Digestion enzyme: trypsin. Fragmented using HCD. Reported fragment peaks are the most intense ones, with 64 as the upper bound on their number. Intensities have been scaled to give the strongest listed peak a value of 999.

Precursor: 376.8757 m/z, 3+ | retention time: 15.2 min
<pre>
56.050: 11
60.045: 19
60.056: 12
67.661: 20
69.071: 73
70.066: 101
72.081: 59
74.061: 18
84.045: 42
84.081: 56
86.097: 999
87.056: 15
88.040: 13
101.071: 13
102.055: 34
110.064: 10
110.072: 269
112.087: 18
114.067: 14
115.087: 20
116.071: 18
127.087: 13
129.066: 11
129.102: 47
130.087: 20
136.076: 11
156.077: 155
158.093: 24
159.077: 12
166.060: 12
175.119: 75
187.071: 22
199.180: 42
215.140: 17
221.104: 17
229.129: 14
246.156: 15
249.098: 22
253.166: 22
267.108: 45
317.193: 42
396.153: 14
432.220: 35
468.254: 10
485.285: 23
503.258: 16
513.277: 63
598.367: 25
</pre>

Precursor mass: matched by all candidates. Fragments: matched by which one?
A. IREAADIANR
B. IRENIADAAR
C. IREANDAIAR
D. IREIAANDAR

Answer: B
Number of matched b and y ions: 1 for A, 6 for B, 2 for C and 2 for D.

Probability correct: 99%
Peak identities: y1 +R 175.119 | y2 +A 246.156 | y3 +A 317.193 | y4 +D 432.220 | y5 +A 503.258 | b4 513.277 | y1-NH3 158.093 | y2-NH3 229.129 | b2-NH3 253.166 | b2-NH3++ 127.087 | a4 485.285 | int AD-CO 159.077 | int AD 187.071 | imm. E-H2O 84.045 | imm. L/I 86.097 | imm. N 87.056 | imm. D 88.040 | imm. E 102.055 | imm. R-NH3 112.087